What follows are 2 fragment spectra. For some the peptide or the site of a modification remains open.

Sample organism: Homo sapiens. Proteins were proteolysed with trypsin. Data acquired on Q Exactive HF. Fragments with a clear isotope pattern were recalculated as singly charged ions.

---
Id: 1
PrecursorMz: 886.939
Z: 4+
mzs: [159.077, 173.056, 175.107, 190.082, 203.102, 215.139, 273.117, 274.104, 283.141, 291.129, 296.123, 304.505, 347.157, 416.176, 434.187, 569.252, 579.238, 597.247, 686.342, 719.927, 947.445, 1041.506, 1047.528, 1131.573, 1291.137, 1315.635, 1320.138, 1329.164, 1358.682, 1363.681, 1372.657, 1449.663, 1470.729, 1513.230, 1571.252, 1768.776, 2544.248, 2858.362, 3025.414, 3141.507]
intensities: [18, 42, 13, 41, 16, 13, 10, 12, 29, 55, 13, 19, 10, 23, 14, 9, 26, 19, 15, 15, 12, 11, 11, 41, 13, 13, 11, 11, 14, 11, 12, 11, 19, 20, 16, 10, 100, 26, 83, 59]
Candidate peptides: unassigned

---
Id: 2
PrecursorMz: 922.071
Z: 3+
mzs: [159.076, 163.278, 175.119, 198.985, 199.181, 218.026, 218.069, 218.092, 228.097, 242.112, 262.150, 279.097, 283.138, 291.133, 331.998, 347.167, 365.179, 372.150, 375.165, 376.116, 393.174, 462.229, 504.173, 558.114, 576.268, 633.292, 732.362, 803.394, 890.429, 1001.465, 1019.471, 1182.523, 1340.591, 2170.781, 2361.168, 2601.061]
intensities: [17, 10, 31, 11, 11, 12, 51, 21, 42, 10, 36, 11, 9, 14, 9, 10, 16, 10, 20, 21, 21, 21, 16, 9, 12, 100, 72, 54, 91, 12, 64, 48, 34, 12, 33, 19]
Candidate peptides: unassigned